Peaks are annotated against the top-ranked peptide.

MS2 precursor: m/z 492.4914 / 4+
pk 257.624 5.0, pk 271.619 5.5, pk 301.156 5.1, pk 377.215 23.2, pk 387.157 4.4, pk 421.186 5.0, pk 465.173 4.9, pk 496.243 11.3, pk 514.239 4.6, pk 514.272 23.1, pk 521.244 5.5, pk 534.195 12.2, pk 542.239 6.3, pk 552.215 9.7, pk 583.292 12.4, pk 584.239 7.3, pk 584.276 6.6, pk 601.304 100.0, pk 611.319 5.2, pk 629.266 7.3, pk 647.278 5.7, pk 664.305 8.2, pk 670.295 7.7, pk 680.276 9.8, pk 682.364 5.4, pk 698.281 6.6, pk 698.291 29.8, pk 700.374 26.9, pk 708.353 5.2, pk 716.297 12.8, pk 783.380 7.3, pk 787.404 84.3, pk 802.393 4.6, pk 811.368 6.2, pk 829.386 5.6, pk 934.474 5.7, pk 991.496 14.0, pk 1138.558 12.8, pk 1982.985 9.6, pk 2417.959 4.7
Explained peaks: y3 +TTR 377.215 | y4 +H 514.272 | y5 +S 601.304 | y5++ 301.156 | y6 +V 700.374 | y7 +S 787.404 | y8 +F 934.474 | y9 +G 991.496 | y9++ 496.243 | y10 +F 1138.558 | b4 542.239 | b4++ 271.619 | b5 +S 629.266 | b6 +S 716.297 | b7 +I 829.386 | y5-H2O 583.292 | y5-NH3 584.276 | y6-H2O 682.364 | b6-H2O 698.291 | b7-H2O 811.368 | a4 514.239
Ranked matches:
1. FQEHSSIFGFSVSHTTR, 99%
Formula: C88H127N25O27
Precursor mass error: +1.6 ppm
Matched intensity: 76%
Bond coverage: 11 of 16
Protein match: Guanylate kinase (Guk1, Q64520)
Protein positions: 25-41
Protein's organism: Mus musculus
Neutral mass: 1965.936 Da

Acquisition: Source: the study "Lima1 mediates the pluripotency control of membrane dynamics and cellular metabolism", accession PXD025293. The specimen is from Mus musculus. Sample conditions: treatment: proximity-dependent biotinylation of Lima1 interactors; extract: anti-biotin antibody enrichment of biotinylated peptides. The peptides result from digestion with trypsin. Spectra were acquired on timsTOF Pro. The software merged each recognised isotope cluster into one peak at charge 1.